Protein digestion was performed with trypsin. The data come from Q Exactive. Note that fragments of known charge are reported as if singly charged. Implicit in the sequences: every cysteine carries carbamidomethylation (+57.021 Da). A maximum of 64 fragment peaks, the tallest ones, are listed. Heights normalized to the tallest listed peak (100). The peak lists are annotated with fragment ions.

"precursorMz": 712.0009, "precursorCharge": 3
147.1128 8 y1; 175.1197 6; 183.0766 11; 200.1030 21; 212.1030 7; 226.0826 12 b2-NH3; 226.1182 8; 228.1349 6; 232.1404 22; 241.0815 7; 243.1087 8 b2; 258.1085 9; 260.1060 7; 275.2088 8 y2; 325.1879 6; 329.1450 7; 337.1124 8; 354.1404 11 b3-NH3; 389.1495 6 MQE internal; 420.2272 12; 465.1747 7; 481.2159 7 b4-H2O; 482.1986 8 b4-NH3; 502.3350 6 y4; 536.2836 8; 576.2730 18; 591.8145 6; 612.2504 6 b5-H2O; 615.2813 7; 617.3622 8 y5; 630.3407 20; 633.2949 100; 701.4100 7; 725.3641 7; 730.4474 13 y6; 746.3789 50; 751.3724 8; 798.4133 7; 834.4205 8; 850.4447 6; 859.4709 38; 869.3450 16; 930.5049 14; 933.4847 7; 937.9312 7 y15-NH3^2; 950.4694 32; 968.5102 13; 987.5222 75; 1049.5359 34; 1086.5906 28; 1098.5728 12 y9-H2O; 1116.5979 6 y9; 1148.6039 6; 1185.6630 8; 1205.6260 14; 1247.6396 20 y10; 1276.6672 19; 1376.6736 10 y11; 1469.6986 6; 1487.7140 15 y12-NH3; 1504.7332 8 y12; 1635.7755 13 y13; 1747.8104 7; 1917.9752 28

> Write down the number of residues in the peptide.
Length: 17 residues.

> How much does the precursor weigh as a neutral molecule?
2132.981 Da, obtained as 3 × (m/z − 1.00728).

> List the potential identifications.
QNQQMQEMQEELDQVKK
Match confidence: high, 99%

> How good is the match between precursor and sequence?
The deviation from the calculated m/z of 712.0016 is -1.0 ppm.

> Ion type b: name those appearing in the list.
b2.